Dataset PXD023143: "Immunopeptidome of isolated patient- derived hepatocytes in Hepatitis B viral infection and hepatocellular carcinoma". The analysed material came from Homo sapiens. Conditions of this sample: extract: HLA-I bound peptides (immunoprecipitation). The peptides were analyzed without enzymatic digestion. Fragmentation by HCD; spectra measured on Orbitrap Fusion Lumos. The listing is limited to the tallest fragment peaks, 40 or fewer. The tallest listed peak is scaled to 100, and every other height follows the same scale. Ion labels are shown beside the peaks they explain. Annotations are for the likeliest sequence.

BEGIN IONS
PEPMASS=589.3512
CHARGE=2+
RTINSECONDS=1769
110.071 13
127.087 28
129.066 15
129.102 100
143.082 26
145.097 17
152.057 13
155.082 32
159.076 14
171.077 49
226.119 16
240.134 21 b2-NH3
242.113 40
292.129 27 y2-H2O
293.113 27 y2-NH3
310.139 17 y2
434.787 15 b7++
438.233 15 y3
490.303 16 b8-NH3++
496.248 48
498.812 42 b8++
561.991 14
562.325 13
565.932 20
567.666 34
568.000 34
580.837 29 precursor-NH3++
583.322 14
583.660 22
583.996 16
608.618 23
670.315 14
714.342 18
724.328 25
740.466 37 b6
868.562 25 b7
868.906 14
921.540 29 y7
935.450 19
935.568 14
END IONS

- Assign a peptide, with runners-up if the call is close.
  * KQKELLKQY 0.99